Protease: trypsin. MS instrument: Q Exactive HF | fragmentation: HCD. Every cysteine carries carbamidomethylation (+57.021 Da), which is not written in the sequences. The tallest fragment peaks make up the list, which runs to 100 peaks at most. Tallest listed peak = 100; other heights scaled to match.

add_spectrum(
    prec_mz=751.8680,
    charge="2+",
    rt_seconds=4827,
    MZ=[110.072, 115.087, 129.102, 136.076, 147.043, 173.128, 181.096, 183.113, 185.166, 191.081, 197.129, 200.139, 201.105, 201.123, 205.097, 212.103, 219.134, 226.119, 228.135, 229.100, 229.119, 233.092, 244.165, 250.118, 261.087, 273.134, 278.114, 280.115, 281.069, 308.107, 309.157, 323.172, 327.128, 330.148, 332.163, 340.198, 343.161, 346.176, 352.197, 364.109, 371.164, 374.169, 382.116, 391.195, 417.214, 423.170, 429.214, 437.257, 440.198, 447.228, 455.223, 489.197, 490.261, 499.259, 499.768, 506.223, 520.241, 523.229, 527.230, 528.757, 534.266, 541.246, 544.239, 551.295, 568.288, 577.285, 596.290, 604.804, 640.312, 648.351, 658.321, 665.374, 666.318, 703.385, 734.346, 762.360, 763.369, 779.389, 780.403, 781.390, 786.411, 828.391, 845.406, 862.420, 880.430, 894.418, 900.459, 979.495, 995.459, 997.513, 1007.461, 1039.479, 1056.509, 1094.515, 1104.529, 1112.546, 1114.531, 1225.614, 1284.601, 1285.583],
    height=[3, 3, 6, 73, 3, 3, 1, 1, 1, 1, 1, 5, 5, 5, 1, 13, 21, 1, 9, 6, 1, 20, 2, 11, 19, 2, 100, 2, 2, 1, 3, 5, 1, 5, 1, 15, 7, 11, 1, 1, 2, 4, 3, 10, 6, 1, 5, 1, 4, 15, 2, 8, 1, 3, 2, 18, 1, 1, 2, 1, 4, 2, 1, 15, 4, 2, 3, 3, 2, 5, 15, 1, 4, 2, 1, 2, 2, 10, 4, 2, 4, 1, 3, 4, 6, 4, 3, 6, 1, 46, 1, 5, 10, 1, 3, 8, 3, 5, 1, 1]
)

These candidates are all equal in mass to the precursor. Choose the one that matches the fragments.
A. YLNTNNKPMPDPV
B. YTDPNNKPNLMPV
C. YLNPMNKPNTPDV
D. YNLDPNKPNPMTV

D (YNLDPNKPNPMTV). Ion types: b and y; matched: 2 for A, 1 for B, 2 for C and 17 for D.

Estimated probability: 99%
Labelled peaks: 136.08 is imm Y, 200.14 is internal-NL-CO, 201.11 is internal-PM-CO, 201.12 is y2-H2O, 212.10 is internal-PN, 219.13 is y2, 228.14 is internal-NL, 229.10 is internal-PM, 229.12 is internal-LD, 250.12 is a2, 261.09 is b2-NH3, 278.11 is b2, 309.16 is internal-PNP, 327.13 is internal-DPN, 330.15 is internal-PMT, 332.16 is y3-H2O, 340.20 is internal-PNK, 343.16 is internal-NLD, 374.17 is b3-NH3, 391.20 is b3, 429.21 is y4-H2O, 440.20 is internal-PNPM, 447.23 is y4, 455.22 is internal-DPNK, 489.20 is b4-NH3, 499.26 is y9^2+, 506.22 is b4, 520.24 is b9-NH3^2+, 528.76 is b9^2+, 541.25 is internal-PNPMT, 544.24 is y5-NH3, 551.30 is internal-PNKPN, 577.29 is b10^2+, 604.80 is y11-NH3^2+, 640.31 is y6-H2O, 658.32 is y6, 786.41 is y7, 828.39 is b7-NH3, 845.41 is b7, 900.46 is y8, 979.50 is y9-H2O, 997.51 is y9, 1039.48 is b9-NH3, 1056.51 is b9, 1094.52 is y10-H2O, 1112.55 is y10, 1225.61 is y11, 1284.60 is b11